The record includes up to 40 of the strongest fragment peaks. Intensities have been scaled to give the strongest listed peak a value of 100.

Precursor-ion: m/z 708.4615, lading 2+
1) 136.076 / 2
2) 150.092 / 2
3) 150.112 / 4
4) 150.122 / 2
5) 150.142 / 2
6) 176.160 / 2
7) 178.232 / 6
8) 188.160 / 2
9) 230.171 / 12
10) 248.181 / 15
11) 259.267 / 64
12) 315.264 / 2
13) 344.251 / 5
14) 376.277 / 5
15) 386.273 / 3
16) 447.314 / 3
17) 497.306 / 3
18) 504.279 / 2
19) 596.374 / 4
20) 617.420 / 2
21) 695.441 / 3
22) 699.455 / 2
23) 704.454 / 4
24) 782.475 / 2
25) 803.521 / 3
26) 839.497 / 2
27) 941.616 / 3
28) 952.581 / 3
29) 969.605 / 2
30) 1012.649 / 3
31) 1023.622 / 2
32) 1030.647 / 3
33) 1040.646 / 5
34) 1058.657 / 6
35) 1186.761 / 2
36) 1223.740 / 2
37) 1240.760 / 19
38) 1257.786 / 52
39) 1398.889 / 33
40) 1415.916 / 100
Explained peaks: y1 376.28 | y2 447.31 | y4 617.42 | y5 704.45 | y6 803.52 | y8 1030.65 | b1 386.27 | b7 969.61 | b8 1040.65 | y8-H2O 1012.65 | b2-NH3 497.31 | b3-NH3 596.37 | b4-NH3 695.44 | b5-NH3 782.48 | b6-NH3 839.50 | b7-NH3 952.58 | b8-NH3 1023.62 | a7 941.62 | p-H2O(2+) 699.46 | p 1415.92 | whole tag 230.17
Peptide call: [+229.1629]-RQVVSGIAK[+229.1629] (fairly high)
Mods: a TMT 6/10/11-plex tag on the N-terminus and a TMT 6/10/11-plex tag on K9
Chemical formula: C57[13C]8H116N16[15N]2O16
Monoisotopic mass: 1414.9026 Da
Share of listed intensity explained: 43%
Observed mass: 1414.908 Da
Order not shown by the fragments: Q2-V3, G6-I7

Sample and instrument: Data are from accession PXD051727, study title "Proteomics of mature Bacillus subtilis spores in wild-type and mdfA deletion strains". Sample origin: Bacillus subtilis PY79. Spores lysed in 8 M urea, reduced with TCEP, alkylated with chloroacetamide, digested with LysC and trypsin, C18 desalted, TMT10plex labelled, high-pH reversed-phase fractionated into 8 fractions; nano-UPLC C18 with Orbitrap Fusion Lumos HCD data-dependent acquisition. Sample conditions: strain: PY79; material: mature spores; extract: high pH reversed-phase peptide fraction; fraction: 7. Proteolysis was carried out with trypsin.